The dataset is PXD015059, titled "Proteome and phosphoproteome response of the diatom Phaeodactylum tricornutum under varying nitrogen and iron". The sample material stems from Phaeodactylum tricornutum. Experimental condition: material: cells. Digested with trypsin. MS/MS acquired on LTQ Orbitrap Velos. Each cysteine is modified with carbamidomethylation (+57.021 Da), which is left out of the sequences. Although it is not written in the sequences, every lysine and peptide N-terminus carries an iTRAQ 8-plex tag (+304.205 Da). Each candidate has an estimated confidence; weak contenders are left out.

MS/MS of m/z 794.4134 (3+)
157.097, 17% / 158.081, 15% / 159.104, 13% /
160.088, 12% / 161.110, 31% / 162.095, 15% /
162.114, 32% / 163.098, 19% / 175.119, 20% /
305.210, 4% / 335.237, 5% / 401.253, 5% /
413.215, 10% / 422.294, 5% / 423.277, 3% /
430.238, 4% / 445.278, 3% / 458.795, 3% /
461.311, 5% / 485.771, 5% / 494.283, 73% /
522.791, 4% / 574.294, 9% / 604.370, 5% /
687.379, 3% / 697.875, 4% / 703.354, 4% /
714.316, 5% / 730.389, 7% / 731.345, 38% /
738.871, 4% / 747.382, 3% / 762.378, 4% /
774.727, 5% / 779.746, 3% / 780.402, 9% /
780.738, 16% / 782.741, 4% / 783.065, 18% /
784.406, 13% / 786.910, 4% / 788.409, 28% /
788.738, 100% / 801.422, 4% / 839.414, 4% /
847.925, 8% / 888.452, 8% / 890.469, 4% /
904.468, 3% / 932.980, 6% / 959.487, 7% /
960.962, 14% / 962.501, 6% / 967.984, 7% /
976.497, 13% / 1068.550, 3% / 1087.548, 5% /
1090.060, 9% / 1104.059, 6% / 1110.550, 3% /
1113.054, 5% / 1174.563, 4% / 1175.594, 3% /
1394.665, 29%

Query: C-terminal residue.
Arginine, written R.

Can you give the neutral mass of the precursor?
Evaluating 3 × (m/z − 1.00728) gives 2380.218 Da.

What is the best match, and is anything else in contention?
RPSRADGYSQASNLGSPSAR 99%

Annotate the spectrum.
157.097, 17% [unknown] / 158.081, 15% [unknown] / 159.104, 13% [unknown] /
160.088, 12% [unknown] / 161.110, 31% [unknown] / 162.095, 15% [unknown] /
162.114, 32% [unknown] / 163.098, 19% [unknown] / 175.119, 20% [y1] /
305.210, 4% [intact tag] / 335.237, 5% [unknown] / 401.253, 5% [b4(2+)] /
413.215, 10% [y4-NH3] / 422.294, 5% [unknown] / 423.277, 3% [unknown] /
430.238, 4% [y4] / 445.278, 3% [unknown] / 458.795, 3% [unknown] /
461.311, 5% [b1] / 485.771, 5% [b6-NH3(2+)] / 494.283, 73% [b6(2+)] /
522.791, 4% [b7(2+)] / 574.294, 9% [y6] / 604.370, 5% [unknown] /
687.379, 3% [y7] / 697.875, 4% [unknown] / 703.354, 4% [b10-NH3(2+)] /
714.316, 5% [unknown] / 730.389, 7% [unknown] / 731.345, 38% [unknown] /
738.871, 4% [b11-NH3(2+)] / 747.382, 3% [b11(2+)] / 762.378, 4% [unknown] /
774.727, 5% [unknown] / 779.746, 3% [unknown] / 780.402, 9% [unknown] /
780.738, 16% [unknown] / 782.741, 4% [unknown] / 783.065, 18% [unknown] /
784.406, 13% [unknown] / 786.910, 4% [unknown] / 788.409, 28% [parent-H2O(3+)] /
788.738, 100% [parent-NH3(3+)] / 801.422, 4% [y8] / 839.414, 4% [b13-NH3(2+)] /
847.925, 8% [b13(2+)] / 888.452, 8% [y9] / 890.469, 4% [unknown] /
904.468, 3% [b14(2+)] / 932.980, 6% [b15(2+)] / 959.487, 7% [y10] /
960.962, 14% [y19(2+)] / 962.501, 6% [unknown] / 967.984, 7% [b16-NH3(2+)] /
976.497, 13% [b16(2+)] / 1068.550, 3% [b18(2+)] / 1087.548, 5% [y11] /
1090.060, 9% [unknown] / 1104.059, 6% [b19(2+)] / 1110.550, 3% [unknown] /
1113.054, 5% [unknown] / 1174.563, 4% [y12] / 1175.594, 3% [unknown] /
1394.665, 29% [y14]

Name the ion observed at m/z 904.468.
m/z 904.468 is labelled b14(2+), which refers to the first 14 residues (RPSRADGYSQASNL), charge 2+.

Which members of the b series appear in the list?
b1, b4, b6, b7, b11, b13, b14, b15, b16, b18 and b19.